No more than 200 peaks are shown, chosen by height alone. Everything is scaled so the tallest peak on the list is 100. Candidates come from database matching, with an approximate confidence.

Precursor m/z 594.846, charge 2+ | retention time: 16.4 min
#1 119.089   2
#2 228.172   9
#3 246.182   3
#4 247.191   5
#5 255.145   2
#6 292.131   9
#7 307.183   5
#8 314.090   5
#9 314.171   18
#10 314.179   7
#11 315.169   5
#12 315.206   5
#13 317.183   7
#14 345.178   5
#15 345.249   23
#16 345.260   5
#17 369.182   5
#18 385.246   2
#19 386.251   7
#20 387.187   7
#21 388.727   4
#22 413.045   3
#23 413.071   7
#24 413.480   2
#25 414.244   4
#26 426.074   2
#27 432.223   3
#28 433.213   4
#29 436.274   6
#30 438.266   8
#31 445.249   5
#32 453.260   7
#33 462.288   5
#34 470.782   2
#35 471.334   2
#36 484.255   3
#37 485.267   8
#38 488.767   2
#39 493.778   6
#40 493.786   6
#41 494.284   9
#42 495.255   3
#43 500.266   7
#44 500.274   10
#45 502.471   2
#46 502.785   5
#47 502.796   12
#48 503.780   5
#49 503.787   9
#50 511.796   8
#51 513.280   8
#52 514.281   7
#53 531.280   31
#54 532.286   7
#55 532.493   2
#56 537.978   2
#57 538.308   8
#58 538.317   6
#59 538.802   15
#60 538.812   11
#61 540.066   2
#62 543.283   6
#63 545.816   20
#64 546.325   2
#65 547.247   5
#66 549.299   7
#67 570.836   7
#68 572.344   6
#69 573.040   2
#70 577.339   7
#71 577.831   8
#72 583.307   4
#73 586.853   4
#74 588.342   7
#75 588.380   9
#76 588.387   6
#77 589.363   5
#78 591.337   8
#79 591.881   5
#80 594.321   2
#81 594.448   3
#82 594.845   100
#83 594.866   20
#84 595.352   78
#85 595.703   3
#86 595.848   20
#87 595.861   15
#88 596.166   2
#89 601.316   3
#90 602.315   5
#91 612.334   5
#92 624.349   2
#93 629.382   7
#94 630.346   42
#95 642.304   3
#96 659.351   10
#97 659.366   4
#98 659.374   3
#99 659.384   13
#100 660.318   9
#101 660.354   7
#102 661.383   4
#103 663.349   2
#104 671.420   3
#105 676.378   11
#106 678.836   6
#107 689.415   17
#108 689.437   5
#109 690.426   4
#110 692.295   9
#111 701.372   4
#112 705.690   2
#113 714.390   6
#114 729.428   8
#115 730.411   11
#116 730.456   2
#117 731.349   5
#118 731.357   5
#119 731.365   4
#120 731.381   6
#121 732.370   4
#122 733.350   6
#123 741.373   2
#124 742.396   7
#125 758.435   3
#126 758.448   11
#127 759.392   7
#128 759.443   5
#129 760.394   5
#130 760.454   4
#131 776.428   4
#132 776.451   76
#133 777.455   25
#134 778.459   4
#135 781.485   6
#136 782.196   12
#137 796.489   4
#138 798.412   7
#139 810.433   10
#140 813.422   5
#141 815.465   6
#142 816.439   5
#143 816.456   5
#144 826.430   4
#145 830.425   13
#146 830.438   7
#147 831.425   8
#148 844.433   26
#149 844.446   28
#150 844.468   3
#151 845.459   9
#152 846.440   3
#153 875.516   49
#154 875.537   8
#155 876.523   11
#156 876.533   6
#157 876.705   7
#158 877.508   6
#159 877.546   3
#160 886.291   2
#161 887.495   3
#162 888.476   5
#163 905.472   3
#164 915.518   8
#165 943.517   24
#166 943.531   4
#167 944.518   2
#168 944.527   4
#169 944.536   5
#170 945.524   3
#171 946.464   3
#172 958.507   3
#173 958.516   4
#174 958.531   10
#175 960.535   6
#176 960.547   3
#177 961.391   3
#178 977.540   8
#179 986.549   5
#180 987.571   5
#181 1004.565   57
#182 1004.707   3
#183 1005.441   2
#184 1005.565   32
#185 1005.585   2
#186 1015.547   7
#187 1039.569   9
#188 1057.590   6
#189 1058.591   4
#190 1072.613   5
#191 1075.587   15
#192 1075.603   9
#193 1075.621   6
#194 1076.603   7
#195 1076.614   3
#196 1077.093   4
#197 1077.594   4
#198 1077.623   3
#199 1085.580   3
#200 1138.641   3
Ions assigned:
- 228.172: y2-H2O
- 246.182: y2
- 314.171: b3
- 317.183: internal-STK
- 345.178: internal-TKD
- 345.249: y3
- 387.187: internal-AEVS
- 388.727: y7^2+
- 438.266: y8^2+
- 493.778: y9-H2O^2+
- 500.274: b5
- 502.785: y9^2+
- 538.308: y10^2+
- 583.307: b6-H2O
- 588.380: y5
- 594.845: p^2+
- 595.352: p^2+ isotope
- 595.848: p^2+ 2nd isotope
- 601.316: b6
- 671.420: y6-H2O
- 689.415: y6
- 729.428: b7
- 758.448: y7-H2O
- 776.451: y7
- 777.455: y7 isotope
- 778.459: y7 2nd isotope
- 826.430: b8-H2O
- 844.446: b8
- 875.516: y8
- 876.523: y8 isotope
- 915.518: a9
- 943.517: b9
- 944.518: b9 isotope
- 944.527: b9 isotope
- 945.524: b9 2nd isotope
- 986.549: y9-H2O
- 1004.565: y9
- 1005.565: y9 isotope
- 1057.590: y10-H2O
- 1058.591: y10-H2O isotope
- 1075.603: y10
- 1076.603: y10 isotope
- 1076.614: y10 isotope
- 1077.623: y10 2nd isotope
Peptide matches:
* IAEVSTKDVKV (0.99)
Modifications: none | Molecular formula: C52H93N13O18 | Intensity explained: 43% | Cleavages seen: 9 of 10 | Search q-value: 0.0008 | Taxon: Mus musculus | Neutral mass: 1187.677 Da

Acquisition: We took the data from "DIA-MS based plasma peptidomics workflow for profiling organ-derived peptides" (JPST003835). The sample is from Mus musculus. Conditions of this sample: material: liver; extract: endogenous peptide extract. Data were acquired on peptides that had not been treated with a protease. MS used: timsTOF HT.